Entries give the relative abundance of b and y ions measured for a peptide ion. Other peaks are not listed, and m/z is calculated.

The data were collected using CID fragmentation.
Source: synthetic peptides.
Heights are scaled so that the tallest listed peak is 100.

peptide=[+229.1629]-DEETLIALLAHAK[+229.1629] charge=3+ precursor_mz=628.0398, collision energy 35
584.37,100[y(3)]  447.31,81[y(2)]  655.41,56[y(4)]  376.28,42[y(1)]  753.92,38[b(12)^2]  1001.54,35[b(7)]
292.69,31[y(3)^2]  718.40,31[b(11)^2]  817.41,31[b(5)]  704.33,21[b(4)]  768.49,21[y(5)]  1114.62,16[b(8)]
1298.74,14[b(10)]  769.46,12[y(12)^2]  930.50,10[b(6)]  328.21,9[y(4)^2]  384.75,9[y(5)^2]  1227.70,9[b(9)]
441.29,8[y(6)^2]  603.28,7[b(3)]  589.89,6[y(9)^2]  704.94,6[y(11)^2]  476.81,5[y(7)^2]  881.58,4[y(6)]
345.20,3[b(1)]  474.24,3[b(2)]  533.35,3[y(8)^2]  952.61,2[y(7)]

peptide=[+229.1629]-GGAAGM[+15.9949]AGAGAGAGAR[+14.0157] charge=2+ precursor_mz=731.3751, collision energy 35
690.34,100[b(6)]  486.29,69[b(4)]  415.25,60[b(3)]  772.41,60[y(10)]  573.31,56[y(7)]  976.46,49[y(12)]
445.25,46[y(5)]  889.44,38[b(9)]  1273.62,35[b(15)]  1017.50,34[b(11)]  1047.50,33[y(13)]  543.31,32[b(5)]
644.35,32[y(8)]  761.38,25[b(7)]  1145.56,20[b(13)]  344.21,17[b(2)]  946.46,17[b(10)]  287.19,16[b(1)]
818.40,16[b(8)]  388.23,15[y(4)]  1175.56,14[y(15)]  516.29,13[y(6)]  1118.54,13[y(14)]  919.44,12[y(11)]
1202.58,10[b(14)]  1074.52,9[b(12)]  317.19,8[y(3)]  588.28,7[y(15)^2]  260.17,4[y(2)]  524.25,2[y(13)^2]
460.22,1[y(11)^2]  559.77,1[y(14)^2]

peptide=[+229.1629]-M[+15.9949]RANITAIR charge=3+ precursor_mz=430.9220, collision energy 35
502.28,100[b(7)^2]  558.82,100[b(8)^2]  175.12,50[y(1)]  460.29,50[y(4)]

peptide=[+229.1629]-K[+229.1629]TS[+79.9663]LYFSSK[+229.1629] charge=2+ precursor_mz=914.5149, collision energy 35
973.56,100[y(6)]  726.88,91[b(8)^2]  376.28,88[y(1)]  587.43,83[b(1)]  697.41,65[y(4)]  860.47,45[y(5)]
1278.69,39[b(6)]  463.31,36[y(2)]  550.34,36[y(3)]  688.48,34[b(2)]  1131.62,23[b(5)]  1140.55,16[y(7)]
1241.60,10[y(8)]  968.56,9[b(4)]  570.78,8[y(7)^2]  855.47,8[b(3)]  430.74,5[y(5)^2]  1365.72,5[b(7)]
487.28,3[y(6)^2]  639.85,3[b(6)^2]  621.30,2[y(8)^2]  566.31,1[b(5)^2]  1452.75,1[b(8)]

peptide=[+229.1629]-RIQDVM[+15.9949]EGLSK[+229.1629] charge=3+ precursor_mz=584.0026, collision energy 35
371.72,100[b(4)^2]  463.31,64[y(2)]  559.30,36[b(7)^2]  633.41,36[y(4)]  644.35,27[b(9)^2]  376.28,18[y(1)]
762.46,18[y(5)]  1008.56,18[y(7)]  421.26,9[b(5)^2]  494.78,9[b(6)^2]  576.39,9[y(3)]

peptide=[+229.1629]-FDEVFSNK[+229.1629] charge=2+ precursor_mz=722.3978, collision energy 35
492.27,100[b(2)]  621.31,72[b(3)]  952.53,61[y(6)]  823.49,37[y(5)]  577.35,36[y(3)]  1068.52,27[b(7)]
724.42,26[y(4)]  377.24,24[b(1)]  867.45,24[b(5)]  1067.56,24[y(7)]  954.48,19[b(6)]  376.28,17[y(1)]
720.38,5[b(4)]

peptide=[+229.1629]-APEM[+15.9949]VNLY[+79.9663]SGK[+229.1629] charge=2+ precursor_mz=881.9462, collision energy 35
1462.69,100[y(10)]  990.49,76[y(6)]  301.21,64[b(1)]  731.85,57[y(10)^2]  527.30,43[b(3)]  763.36,42[y(4)]
1089.55,38[y(7)]  520.33,34[y(3)]  773.41,33[b(5)]  1236.59,24[y(8)]  674.34,16[b(4)]  1000.53,16[b(7)]
376.28,14[y(1)]  433.30,14[y(2)]  1243.56,12[b(8)]  1387.62,11[b(10)]  683.32,8[y(9)^2]  887.45,6[b(6)]
1365.63,3[y(9)]  398.26,2[b(2)]  618.80,2[y(8)^2]  876.44,2[y(5)]  1330.60,2[b(9)]  545.28,1[y(7)^2]

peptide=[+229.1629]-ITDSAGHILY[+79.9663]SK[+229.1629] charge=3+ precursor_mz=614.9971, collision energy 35
456.24,100[b(7)^2]  819.42,84[y(4)]  512.78,76[b(8)^2]  706.34,45[y(3)]  774.42,37[b(6)]  569.33,34[b(9)^2]
690.84,25[b(10)^2]  463.31,24[y(2)]  559.33,24[b(3)]  932.51,21[y(5)]  376.28,17[y(1)]  642.83,17[y(9)^2]
535.29,16[y(6)^2]  911.48,15[b(7)]  466.76,10[y(5)^2]  717.40,7[b(5)]  410.21,6[y(4)^2]  563.80,6[y(7)^2]
734.36,6[b(11)^2]  599.32,4[y(8)^2]  343.25,3[b(1)]  750.87,3[y(11)^2]  444.30,2[b(2)]  646.36,2[b(4)]
700.34,2[y(10)^2]  1024.56,2[b(8)]

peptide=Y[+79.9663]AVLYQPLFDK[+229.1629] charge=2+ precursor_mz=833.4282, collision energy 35
848.51,100[y(5)]  818.35,42[b(6)]  976.57,34[y(6)]  690.29,25[b(5)]  1139.63,25[y(7)]  638.37,21[y(3)]
414.14,17[b(3)]  376.28,16[y(1)]  527.23,15[b(4)]  315.07,10[b(2)]  1252.71,9[y(8)]  491.30,8[y(2)]
676.39,8[y(9)^2]  626.86,5[y(8)^2]  751.46,4[y(4)]  1028.49,4[b(8)]  1175.55,4[b(9)]  1290.58,4[b(10)]
424.76,2[y(5)^2]  915.40,2[b(7)]  488.79,1[y(6)^2]  570.32,1[y(7)^2]

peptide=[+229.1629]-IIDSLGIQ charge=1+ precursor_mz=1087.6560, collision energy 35
941.59,100[b(7)]  430.27,82[y(4)]  828.50,65[b(6)]  571.37,59[b(3)]  632.33,47[y(6)]  456.34,24[b(2)]
658.40,24[b(4)]  771.48,24[b(5)]  317.18,12[y(3)]  343.25,12[b(1)]  745.41,12[y(7)]

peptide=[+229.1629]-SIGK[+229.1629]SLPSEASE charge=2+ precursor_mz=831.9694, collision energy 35
679.41,100[b(9)^2]  758.44,50[b(11)^2]  522.84,43[b(6)^2]  714.93,39[b(10)^2]  1044.68,38[b(6)]  619.26,21[y(6)]
614.89,18[b(8)^2]  931.60,15[b(5)]  1233.65,8[y(10)]  844.57,7[b(4)]  430.29,5[b(2)]  317.20,4[b(1)]
571.37,3[b(7)^2]  732.34,3[y(7)]  1346.74,3[y(11)]  487.31,2[b(3)]  1176.63,2[y(9)]  1228.77,1[b(8)]

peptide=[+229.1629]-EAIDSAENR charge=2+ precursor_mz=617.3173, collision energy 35
576.27,100[y(5)]  658.36,82[b(4)]  945.47,52[b(7)]  1059.52,30[b(8)]  289.16,27[y(2)]  745.39,22[b(5)]
543.33,20[b(3)]  430.25,19[b(2)]  359.21,15[b(1)]  875.42,15[y(8)]  816.43,14[b(6)]  691.30,9[y(6)]
804.38,8[y(7)]  175.12,6[y(1)]  402.70,6[y(7)^2]  288.64,5[y(5)^2]  489.24,5[y(4)]  245.12,3[y(4)^2]
418.20,3[y(3)]  438.21,3[y(8)^2]

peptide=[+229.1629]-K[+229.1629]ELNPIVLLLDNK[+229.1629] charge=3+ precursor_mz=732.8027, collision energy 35
683.45,100[b(8)^2]  626.91,65[b(7)^2]  684.43,57[y(10)^2]  605.35,42[y(3)]  627.41,40[y(9)^2]  718.43,40[y(4)]
577.37,36[b(6)^2]  739.99,30[b(9)^2]  490.32,25[y(2)]  740.97,20[y(11)^2]  831.51,19[y(5)]  854.04,18[b(11)^2]
796.53,16[b(10)^2]  944.60,16[y(6)]  472.30,15[b(4)^2]  520.83,14[b(5)^2]  1043.67,10[y(7)]  911.07,8[b(12)^2]
943.60,5[b(4)]  376.28,4[y(1)]  1253.80,3[y(9)]  358.74,2[b(2)^2]  415.28,2[b(3)^2]  587.43,2[b(1)]
1252.80,2[b(7)]  1153.73,1[b(6)]  1365.89,1[b(8)]